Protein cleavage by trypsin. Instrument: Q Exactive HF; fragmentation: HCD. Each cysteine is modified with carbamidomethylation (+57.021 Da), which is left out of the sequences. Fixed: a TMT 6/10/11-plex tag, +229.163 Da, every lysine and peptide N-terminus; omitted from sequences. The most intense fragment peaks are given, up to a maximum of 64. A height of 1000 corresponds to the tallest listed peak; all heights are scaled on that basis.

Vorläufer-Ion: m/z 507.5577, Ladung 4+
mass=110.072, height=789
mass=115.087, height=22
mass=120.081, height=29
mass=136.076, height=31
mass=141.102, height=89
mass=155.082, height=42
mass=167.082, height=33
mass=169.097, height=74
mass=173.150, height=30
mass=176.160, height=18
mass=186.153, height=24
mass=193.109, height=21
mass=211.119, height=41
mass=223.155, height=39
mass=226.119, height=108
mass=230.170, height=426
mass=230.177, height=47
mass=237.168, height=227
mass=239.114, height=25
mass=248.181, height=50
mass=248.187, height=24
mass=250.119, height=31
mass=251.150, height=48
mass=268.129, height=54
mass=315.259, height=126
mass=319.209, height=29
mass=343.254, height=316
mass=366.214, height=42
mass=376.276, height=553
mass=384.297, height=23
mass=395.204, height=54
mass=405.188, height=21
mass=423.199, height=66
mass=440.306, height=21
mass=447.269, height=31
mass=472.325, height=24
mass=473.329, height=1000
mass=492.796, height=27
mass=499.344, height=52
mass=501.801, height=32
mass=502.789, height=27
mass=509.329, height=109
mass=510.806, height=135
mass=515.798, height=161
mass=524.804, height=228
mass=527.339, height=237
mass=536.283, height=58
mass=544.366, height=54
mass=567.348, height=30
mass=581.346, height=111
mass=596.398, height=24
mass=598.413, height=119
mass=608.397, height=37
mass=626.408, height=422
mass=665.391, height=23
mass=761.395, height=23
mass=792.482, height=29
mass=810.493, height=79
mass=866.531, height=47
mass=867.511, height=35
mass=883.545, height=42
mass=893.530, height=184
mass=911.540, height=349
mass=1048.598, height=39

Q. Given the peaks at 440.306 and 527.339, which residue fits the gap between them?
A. The residue matching the gap of 87.033 is serine (S), residue mass 87.032.

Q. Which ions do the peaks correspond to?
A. {"376.276": "y1 +K", "473.329": "y2 +P", "237.168": "y2^2", "544.366": "y3 +A", "866.531": "y7", "343.254": "b1 +L", "440.306": "b2 +P", "527.339": "b3 +S", "626.408": "b4 +V", "810.493": "b6 +PS", "911.540": "b7 +T", "1048.598": "b8 +H", "524.804": "b8^2", "581.346": "b9^2 +L", "665.391": "b11^2 +PA", "509.329": "b3-H2O", "608.397": "b4-H2O", "792.482": "b6-H2O", "893.530": "b7-H2O", "515.798": "b8-H2O^2", "315.259": "a1", "499.344": "a3", "598.413": "a4", "883.545": "a7", "141.102": "internal-PA-CO", "155.082": "internal-GP", "169.097": "internal-PA", "211.119": "internal-TH-CO", "223.155": "internal-HL-CO", "226.119": "internal-PAG", "239.114": "internal-TH", "251.150": "internal-HL", "423.199": "internal-PSTH", "536.283": "internal-PSTHL", "110.072": "immonium H", "230.170": "cleaved tag"}

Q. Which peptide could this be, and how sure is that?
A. LPSVPSTHLPAGPAPK
Probability correct: 99%

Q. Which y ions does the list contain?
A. y1, y2, y3 and y7.

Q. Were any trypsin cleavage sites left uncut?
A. None present.

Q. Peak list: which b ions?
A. b1, b2, b3, b4, b6, b7, b8, b9 and b11.